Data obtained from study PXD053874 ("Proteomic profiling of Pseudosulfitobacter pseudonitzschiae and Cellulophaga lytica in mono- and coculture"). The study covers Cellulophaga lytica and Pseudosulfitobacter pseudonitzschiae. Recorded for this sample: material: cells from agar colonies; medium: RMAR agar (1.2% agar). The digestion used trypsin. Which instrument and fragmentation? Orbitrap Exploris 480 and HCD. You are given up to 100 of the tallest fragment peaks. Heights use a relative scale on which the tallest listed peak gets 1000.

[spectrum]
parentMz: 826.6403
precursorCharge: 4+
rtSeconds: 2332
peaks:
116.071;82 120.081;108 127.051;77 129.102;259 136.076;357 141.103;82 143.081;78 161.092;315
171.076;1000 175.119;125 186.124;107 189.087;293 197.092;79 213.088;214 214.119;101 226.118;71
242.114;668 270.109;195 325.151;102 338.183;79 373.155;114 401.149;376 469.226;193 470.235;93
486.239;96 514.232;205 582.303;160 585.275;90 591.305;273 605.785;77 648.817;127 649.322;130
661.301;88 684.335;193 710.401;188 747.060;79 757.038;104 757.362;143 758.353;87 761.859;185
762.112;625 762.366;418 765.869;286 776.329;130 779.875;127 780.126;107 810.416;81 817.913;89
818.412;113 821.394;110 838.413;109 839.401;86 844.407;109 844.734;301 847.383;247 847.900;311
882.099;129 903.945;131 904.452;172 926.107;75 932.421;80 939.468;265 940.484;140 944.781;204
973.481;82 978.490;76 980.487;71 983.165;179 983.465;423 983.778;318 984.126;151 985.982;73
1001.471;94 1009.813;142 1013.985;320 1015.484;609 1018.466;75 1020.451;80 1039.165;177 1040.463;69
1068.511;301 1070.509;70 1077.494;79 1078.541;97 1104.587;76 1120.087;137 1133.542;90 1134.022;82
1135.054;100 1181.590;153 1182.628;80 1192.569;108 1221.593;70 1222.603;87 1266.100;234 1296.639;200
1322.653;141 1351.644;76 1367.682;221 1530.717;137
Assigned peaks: b2-H2O at 171.076, b3-H2O at 242.114, y25++++ isotope at 762.112, y25+++ at 1015.484, y25++++ 2nd isotope at 762.366, internal PDGM at 401.149, imm(Y) at 136.076, y16++ at 1013.985, a2 at 161.092, y8 at 1068.511, y20+++ isotope at 844.734, b2 at 189.087, y12++ at 765.869, y9++ at 591.305, y7 at 939.468, y13++ at 847.383, y20++ at 1266.100, y11 at 1367.682, internal PD at 213.088, internal PDGMI at 514.232, y23+++ at 944.781, y10 at 1296.639, internal PDG at 270.109, y3 at 469.226, y11++ at 684.335, y5 at 710.401, y25++++ at 761.859, y26+++ at 1039.165, y14++ isotope at 904.452, y4 at 582.303, y9 at 1181.590, y12-NH3++ at 757.362, y21++ at 1322.653, y12 at 1530.717, y14++ at 903.945, y10++ isotope at 649.322, y21+++ at 882.099, y10++ at 648.817, y1 at 175.119, y20+++ at 844.407, y19++ at 1192.569, imm(F) at 120.081, internal KG at 186.124, y18+++ at 757.038, y18++ at 1135.054, y7++ at 470.235, internal PDGMIF at 661.301, y2 at 338.183
First choice: TSAPDGMIFDNKGYLYYADLENDKIMYR (confidence 0.99)
Modified residues: none | Monoisotopic mass: 3302.5264 Da | Share of listed intensity explained: 66% | Cleavages seen: 21 of 27 | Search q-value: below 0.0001 | Taxon: Cellulophaga lytica